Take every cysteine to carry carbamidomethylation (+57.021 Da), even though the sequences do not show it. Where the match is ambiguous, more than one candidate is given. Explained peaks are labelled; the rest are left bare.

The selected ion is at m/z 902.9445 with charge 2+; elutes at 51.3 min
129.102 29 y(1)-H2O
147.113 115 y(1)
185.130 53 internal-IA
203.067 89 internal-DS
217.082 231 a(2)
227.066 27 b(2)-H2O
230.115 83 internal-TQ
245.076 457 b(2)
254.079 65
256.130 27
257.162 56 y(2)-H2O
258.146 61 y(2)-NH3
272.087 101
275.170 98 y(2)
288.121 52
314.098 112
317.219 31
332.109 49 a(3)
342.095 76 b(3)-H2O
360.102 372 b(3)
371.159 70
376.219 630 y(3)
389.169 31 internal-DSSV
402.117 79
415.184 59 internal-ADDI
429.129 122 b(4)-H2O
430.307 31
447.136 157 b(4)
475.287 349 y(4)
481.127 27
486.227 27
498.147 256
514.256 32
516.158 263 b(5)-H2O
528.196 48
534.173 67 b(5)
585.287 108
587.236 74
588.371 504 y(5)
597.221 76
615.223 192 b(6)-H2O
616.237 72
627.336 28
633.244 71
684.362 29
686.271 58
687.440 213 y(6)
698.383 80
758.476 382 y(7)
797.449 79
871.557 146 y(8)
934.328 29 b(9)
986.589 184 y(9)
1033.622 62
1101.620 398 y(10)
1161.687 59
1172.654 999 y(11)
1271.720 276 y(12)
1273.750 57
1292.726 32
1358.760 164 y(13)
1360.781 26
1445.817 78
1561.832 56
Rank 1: DEDSSVADDIAVLVTQK, probability 99%
Formula: C75H125N19O32
Monoisotopic mass: 1803.8738 Da
Error: +0.4 ppm
Source protein: Peptidase S1 domain-containing protein (NEZAVI_LOCUS10084, A0A9P0HFL5)
Organism: Nezara viridula
Order not fixed by the main ion series: D1-E2

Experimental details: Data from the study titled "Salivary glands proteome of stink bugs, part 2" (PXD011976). The sample is from Nezara viridula. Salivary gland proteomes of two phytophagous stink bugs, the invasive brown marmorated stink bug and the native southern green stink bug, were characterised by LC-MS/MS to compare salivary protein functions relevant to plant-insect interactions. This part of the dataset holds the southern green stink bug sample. Sample conditions: material: salivary glands; sex and stage: mature female; extract: soluble protein extract, trypsin digest. Enzymatic digestion was performed using trypsin. The instrument in this experiment was Q Exactive Plus.